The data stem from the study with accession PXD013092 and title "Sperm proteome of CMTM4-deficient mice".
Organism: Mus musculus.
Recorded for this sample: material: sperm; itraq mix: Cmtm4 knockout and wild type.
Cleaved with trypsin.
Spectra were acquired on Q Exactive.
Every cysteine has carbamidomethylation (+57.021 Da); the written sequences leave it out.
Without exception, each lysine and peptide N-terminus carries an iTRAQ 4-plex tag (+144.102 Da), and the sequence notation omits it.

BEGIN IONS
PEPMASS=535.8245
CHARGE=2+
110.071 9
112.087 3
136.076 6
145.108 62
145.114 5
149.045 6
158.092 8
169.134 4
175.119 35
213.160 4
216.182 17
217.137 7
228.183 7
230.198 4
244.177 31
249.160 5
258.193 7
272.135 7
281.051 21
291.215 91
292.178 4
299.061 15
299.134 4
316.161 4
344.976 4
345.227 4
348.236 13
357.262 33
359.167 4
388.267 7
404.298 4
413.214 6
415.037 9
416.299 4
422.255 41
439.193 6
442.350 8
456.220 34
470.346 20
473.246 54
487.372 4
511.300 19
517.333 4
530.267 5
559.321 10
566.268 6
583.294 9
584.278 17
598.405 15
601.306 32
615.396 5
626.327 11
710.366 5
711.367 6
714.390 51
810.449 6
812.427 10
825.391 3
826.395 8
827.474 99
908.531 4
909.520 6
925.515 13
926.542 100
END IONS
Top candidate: VLIQPSNR
Match probability: 99%
Precursor mass error: -2.0 ppm
Explained intensity: 51%
Bond coverage: 5 of 7
Protein match: Alpha-aminoadipic semialdehyde synthase, mitochondrial (Aass, Q99K67)
Location: 57-64
Order not fixed by the main ion series: P5-N7
Peaks accounted for:
ion	m/z
imm R-NH3	112.087
whole tag	145.108
y1-NH3	158.092
y1	175.119
a1	216.182
b1	244.177
y2-NH3	272.135
int. PSN	299.134
b2	357.262
y3-NH3	359.167
a3	442.350
y4-NH3	456.220
b3	470.346
y4	473.246
y5-H2O	583.294
y5-NH3	584.278
b4	598.405
y5	601.306
y6	714.390
y7-NH3	810.449
y7	827.474